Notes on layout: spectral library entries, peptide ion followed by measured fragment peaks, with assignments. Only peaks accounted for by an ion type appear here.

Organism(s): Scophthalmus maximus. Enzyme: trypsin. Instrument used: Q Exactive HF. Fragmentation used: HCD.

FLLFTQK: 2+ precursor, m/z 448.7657
120.081	100	F immonium
129.102	7	y1-H2O
130.086	2	y1-NH3
147.113	6	y1
199.181	4	int. LL-CO
227.176	2	int. LL
230.114	7	int. TQ
233.165	78	a2
257.162	4	y2-H2O
258.144	5	y2-NH3
261.159	28	b2
275.171	8	y2
344.198	2	int. LFT-H2O
358.206	2	y3-H2O
362.208	3	int. LFT
374.243	2	b3
376.219	20	y3
490.268	2	int. LFTQ
505.278	4	y4-H2O
523.287	24	y4
618.361	5	y5-H2O
636.371	70	y5
749.458	16	y6
Confidence in the match: high, 99%

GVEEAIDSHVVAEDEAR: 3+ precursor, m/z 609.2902
110.071	34	H immonium
129.102	100	a2
157.097	34	b2
175.119	12	y1
241.081	7	int. EE-H2O
246.156	10	y2
259.093	10	int. EE
330.129	9	int. EEA
340.124	10	int. DSH
513.256	9	y9^2+
556.776	19	y10^2+
614.283	48	y11^2+
670.827	20	y12^2+
690.304	20	y6
706.348	22	y13^2+
770.877	17	y14^2+
771.365	10	y7-H2O
789.372	41	y7
826.389	17	b16^2+
835.394	11	y15^2+
888.438	16	y8
1227.554	18	y11
Confidence in the match: high, 99%